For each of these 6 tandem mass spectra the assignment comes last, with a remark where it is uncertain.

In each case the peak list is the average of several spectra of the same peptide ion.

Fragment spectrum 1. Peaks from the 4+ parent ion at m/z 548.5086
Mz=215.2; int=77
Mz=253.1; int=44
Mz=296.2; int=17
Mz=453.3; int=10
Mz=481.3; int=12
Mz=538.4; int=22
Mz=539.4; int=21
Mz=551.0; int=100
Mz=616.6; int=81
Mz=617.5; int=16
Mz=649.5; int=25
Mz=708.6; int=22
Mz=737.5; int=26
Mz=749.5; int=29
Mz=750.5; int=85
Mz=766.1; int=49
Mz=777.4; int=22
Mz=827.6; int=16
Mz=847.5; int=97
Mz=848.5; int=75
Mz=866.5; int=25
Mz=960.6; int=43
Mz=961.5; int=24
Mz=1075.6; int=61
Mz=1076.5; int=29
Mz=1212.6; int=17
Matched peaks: 847.5 (y7) | 960.6 (y8) | 1075.6 (y9) | 1212.6 (y10) | 827.6 (y14²⁺) | 616.6 (b11²⁺) | 708.6 (b13²⁺) | 215.2 (a2) | 538.4 (b5 or y9²⁺) | 961.5 (y8 M+1) | 1076.5 (y9 M+1)
Assignment: IETGHQDVVHDIAMDYYGK [90%]
Bond coverage: 6 of 18

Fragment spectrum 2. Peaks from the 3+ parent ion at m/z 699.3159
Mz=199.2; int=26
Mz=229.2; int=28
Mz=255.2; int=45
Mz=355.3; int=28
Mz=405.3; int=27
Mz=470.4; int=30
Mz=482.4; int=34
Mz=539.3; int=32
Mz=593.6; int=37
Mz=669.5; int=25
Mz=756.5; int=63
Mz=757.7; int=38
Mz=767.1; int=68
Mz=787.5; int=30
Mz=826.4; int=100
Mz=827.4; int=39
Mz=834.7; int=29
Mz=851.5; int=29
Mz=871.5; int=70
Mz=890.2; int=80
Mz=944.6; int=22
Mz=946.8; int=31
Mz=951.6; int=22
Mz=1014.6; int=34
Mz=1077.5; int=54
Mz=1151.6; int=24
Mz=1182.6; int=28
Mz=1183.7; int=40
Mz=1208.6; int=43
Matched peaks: 826.4 (y7) | 482.4 (y8²⁺) | 1077.5 (y9) | 539.3 (y9²⁺) | 767.1 (y12²⁺) | 890.2 (y14²⁺) | 593.6 (y14³⁺) | 946.8 (y15²⁺) | 229.2 (y2-NH3) | 827.4 (y7 M+1)
Assignment: GFLFVEYYNHAC(+57.02)ADYAR [90%]
Bond coverage: 6 of 16

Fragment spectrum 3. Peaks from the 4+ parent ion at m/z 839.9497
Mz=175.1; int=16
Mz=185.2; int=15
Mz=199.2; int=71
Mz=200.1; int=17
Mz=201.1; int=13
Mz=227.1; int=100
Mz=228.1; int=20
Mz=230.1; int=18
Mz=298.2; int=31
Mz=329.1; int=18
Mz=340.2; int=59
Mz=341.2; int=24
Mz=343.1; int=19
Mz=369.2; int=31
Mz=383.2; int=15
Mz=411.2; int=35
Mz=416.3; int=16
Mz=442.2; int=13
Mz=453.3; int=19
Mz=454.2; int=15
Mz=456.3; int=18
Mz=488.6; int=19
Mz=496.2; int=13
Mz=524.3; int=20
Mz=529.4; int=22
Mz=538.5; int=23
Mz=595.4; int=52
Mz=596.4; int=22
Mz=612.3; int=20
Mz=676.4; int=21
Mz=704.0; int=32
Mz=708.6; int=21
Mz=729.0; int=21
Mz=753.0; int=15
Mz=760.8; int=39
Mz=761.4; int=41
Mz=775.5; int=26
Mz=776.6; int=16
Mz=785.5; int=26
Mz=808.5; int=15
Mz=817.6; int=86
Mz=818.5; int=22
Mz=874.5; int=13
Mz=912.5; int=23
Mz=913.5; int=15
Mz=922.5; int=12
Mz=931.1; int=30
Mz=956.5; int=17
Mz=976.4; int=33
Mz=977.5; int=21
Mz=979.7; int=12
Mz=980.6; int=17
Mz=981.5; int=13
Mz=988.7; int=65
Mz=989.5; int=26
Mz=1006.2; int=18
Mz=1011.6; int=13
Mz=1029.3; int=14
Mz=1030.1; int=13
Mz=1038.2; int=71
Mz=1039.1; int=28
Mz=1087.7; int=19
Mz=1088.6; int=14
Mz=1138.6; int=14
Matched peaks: 175.1 (y1) | 416.3 (y4) | 529.4 (y5) | 676.4 (y6) | 976.4 (y8) | 538.5 (y9²⁺) | 704.0 (y12²⁺) | 760.8 (y13²⁺) | 817.6 (y14²⁺) | 931.1 (y16²⁺) | 988.7 (y17²⁺) | 1038.2 (y18²⁺) | 1087.7 (y19²⁺) | 227.1 (b2) | 340.2 (b3) | 453.3 (b4) | 524.3 (b5) | 595.4 (b6) | 298.2 (b6²⁺) | 708.6 (b7) | 199.2 (a2) | 596.4 (b6 M+1) | 977.5 (y8 M+1)
Assignment: ILLLAALSEGTTVVDNLLNSEDVHYM(+15.99)LGALR [99%]
Bond coverage: 19 of 30

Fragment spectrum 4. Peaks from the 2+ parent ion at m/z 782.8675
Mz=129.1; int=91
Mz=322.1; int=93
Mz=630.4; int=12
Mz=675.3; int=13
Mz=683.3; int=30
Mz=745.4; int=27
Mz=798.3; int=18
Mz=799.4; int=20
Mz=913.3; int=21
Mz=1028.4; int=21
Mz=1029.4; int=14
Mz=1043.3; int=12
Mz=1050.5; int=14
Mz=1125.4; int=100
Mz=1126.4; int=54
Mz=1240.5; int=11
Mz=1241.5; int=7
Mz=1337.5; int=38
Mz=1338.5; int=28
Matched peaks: 322.1 (y2) | 683.3 (y5) | 798.3 (y6) | 913.3 (y7) | 1028.4 (y8) | 1125.4 (y9) | 1240.5 (y10) | 1337.5 (y11) | 1029.4 (y8 M+1) | 1126.4 (y9 M+1) | 1241.5 (y10 M+1) | 1338.5 (y11 M+1)
Assignment: KVPDPDDDVFDFR [99%]
Bond coverage: 8 of 12

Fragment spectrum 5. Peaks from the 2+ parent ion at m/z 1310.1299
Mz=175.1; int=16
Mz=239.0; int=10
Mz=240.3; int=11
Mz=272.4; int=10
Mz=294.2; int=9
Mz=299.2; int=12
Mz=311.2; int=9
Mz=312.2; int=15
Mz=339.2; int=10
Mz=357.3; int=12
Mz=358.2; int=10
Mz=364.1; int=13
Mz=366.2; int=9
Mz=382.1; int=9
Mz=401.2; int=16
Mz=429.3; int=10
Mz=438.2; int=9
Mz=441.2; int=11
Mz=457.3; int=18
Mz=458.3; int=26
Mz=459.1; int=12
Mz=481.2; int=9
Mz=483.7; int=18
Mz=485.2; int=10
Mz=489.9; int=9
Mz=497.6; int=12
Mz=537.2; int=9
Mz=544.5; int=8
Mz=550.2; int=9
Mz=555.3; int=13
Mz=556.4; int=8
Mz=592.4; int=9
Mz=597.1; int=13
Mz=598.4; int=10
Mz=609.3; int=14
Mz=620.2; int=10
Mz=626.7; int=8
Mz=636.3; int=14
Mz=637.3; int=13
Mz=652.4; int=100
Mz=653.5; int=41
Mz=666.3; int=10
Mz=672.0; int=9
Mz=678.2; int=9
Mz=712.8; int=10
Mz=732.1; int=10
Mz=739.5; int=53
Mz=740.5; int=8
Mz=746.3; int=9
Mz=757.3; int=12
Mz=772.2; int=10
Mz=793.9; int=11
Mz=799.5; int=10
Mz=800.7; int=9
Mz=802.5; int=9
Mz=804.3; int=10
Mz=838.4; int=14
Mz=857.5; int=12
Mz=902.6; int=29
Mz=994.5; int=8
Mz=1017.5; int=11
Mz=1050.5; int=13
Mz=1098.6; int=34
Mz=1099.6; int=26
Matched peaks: 175.1 (y1) | 458.3 (y4) | 555.3 (y5) | 652.4 (y6) | 739.5 (y7) | 902.6 (y8) | 1098.6 (y10) | 299.2 (b4) | 757.3 (b8) | 838.4 (b9-H2O) | 653.5 (y6 M+1) | 740.5 (y7 M+1) | 1099.6 (y10 M+1)
Assignment: GGPSTPM(+15.99)LVSSPS(+79.97)LNPVYSPPPSVR [45%]; else GGPSTPM(+15.99)LVSS(+79.97)PSLNPVYSPPPSVR [30%]; else GGPSTPM(+15.99)LVS(+79.97)SPSLNPVYSPPPSVR [10%]
The doubt is over which residue is modified.

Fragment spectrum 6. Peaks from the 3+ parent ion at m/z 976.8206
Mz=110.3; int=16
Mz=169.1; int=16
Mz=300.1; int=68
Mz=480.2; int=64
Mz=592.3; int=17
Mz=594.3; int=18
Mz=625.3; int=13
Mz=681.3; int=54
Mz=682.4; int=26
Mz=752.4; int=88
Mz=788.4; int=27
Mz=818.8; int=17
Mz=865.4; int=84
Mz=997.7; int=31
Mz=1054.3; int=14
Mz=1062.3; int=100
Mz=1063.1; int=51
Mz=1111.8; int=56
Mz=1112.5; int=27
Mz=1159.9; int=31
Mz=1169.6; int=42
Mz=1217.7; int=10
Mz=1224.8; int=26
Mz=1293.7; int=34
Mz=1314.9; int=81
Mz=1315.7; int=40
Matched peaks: 480.2 (y4) | 594.3 (y5) | 681.3 (y6) | 752.4 (y7) | 865.4 (y8) | 1293.7 (y12) | 997.7 (y18²⁺) | 1062.3 (y19²⁺) | 1111.8 (y20²⁺) | 1314.9 (y23²⁺) | 300.1 (b3) | 592.3 (b5) | 788.4 (b7-H2O) | 818.8 (b14²⁺ or y15²⁺) | 1224.8 (y22-H2O²⁺ or b22²⁺) | 682.4 (y6 M+1)
Assignment: GLEYEN(+0.98)VEEDLTNKSDLLLASNPVHK [70%]; else GLEYENVEEDLTN(+0.98)KSDLLLASNPVHK [20%]
The doubt is over which residue is modified.

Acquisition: Sample origin: Zea mays. The data were collected using HCD fragmentation. Low-resolution MS/MS; allow 0.5 m/z on fragment masses.